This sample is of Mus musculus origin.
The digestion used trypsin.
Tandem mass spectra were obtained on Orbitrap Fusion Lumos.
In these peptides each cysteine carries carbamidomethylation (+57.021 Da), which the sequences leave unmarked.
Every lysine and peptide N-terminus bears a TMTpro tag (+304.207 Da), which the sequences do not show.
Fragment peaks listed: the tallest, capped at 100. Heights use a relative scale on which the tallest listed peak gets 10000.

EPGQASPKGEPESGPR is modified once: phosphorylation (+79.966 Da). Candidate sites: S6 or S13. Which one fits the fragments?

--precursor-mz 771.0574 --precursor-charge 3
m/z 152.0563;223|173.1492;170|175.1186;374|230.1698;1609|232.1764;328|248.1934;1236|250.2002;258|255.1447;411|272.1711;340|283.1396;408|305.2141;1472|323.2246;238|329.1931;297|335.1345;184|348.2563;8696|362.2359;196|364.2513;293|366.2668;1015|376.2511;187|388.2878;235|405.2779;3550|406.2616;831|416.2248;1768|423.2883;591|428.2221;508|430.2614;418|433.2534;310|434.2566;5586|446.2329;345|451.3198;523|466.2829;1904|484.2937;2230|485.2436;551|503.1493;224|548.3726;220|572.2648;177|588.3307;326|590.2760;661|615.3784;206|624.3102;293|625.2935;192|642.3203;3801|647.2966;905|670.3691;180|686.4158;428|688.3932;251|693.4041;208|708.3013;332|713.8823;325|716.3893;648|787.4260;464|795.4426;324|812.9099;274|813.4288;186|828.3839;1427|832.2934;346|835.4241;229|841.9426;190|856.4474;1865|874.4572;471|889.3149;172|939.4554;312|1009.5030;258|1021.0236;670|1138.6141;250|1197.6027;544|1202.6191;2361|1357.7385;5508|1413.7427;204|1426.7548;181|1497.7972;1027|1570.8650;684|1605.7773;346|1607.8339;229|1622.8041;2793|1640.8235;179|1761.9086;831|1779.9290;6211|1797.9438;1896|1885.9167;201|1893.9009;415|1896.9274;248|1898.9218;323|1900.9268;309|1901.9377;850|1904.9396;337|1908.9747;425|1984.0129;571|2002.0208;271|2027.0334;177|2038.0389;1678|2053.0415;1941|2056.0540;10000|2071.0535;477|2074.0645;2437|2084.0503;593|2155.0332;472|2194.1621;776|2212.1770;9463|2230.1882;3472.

The answer is S6, corresponding to EPGQAS[Phospho]PKGEPESGPR. What is seen for y4 at 416.2248, y6 at 642.3203 and y10 at 1357.7385 fits S6 and does not fit S13.

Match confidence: high
Peak assignments:
1779.93	y15-H3PO4
434.26	b1
1357.74	y10
642.32	y6
856.45	b6-H3PO4
416.22	y4
305.21	tag ion
828.38	y8
1497.80	y12-H3PO4
406.26	a1
716.39	b4
787.43	b5
255.14	y2-NH3
283.14	internal PGQ
175.12	y1
272.17	y2
588.33	b3
713.88	y11-H3PO4++
939.46	y15++
329.19	y3
624.31	y6-H2O
688.39	a4
835.42	b10++
693.40	b8-H3PO4++
625.29	y6-NH3
841.94	y14-H3PO4++
813.43	y13-H3PO4++
1426.75	y11-H3PO4
670.37	y10-H2O++